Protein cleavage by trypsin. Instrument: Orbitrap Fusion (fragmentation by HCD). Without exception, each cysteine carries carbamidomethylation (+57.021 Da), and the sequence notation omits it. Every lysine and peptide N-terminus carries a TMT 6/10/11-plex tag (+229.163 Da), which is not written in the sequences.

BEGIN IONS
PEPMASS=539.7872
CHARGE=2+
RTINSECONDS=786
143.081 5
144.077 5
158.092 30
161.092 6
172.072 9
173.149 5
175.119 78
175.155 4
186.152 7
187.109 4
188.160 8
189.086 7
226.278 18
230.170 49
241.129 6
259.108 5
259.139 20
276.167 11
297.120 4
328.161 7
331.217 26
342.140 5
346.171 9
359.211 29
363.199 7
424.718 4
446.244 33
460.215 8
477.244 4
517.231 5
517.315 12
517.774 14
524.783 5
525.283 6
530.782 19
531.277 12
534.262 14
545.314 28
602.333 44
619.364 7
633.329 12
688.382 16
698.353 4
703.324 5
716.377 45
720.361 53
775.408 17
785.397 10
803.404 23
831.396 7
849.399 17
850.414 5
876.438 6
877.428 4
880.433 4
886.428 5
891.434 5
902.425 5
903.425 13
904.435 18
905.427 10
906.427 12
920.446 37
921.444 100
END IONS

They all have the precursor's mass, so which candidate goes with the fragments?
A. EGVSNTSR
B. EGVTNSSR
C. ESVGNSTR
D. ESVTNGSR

C, i.e. ESVGNSTR.

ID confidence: 0.99
Ions assigned:
144.077	internal-GN-CO
158.092	y1-NH3+
161.092	internal-ST-CO
172.072	internal-GN
175.119	y1+
187.109	internal-SV
189.086	internal-ST
230.170	cleaved tag
259.139	y2-NH3+
276.167	y2+
331.217	a1+
346.171	y3-NH3+
359.211	b1+
363.199	y3+
446.244	b2+
460.215	y4-NH3+
477.244	y4+
517.231	y5-NH3+
517.315	a3+
530.782	prec-H2O++
531.277	prec-NH3++
534.262	y5+
545.314	b3+
602.333	b4+
633.329	y6+
688.382	a5+
716.377	b5+
720.361	y7+
775.408	a6+
785.397	b6-H2O+
803.404	b6+